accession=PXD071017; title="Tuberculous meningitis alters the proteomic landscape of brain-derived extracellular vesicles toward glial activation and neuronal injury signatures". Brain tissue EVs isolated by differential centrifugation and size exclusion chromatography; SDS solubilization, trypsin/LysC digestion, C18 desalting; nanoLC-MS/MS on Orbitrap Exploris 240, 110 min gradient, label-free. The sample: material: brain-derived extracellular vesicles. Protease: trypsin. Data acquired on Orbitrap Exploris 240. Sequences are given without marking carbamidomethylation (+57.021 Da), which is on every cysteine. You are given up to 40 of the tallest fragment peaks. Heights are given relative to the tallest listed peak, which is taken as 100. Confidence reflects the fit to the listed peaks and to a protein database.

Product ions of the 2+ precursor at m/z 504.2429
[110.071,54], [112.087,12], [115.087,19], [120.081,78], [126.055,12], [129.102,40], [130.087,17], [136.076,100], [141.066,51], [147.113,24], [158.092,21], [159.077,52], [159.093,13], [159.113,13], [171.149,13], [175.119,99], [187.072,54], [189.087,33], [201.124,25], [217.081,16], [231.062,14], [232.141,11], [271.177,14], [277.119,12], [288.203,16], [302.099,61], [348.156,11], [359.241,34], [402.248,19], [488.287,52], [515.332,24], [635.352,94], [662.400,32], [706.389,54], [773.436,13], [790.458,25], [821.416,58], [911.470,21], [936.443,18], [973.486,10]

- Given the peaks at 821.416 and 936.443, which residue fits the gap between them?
  The separation is 115.027, consistent with aspartate (D) at residue mass 115.027.

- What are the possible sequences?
  ADDAFEALR (confident)

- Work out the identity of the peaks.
  R-NH3 immonium at 112.087 | F immonium at 120.081 | y1-NH3 at 158.092 | a2 at 159.077 | y1 at 175.119 | b2 at 187.072 | int(DD) at 231.062 | y2-NH3 at 271.177 | int(FE) at 277.119 | y2 at 288.203 | b3 at 302.099 | int(AFE) at 348.156 | y3 at 359.241 | y4 at 488.287 | y5 at 635.352 | y6 at 706.389 | y7 at 821.416 | y8 at 936.443

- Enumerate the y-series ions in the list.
  y1, y2, y3, y4, y5, y6, y7 and y8.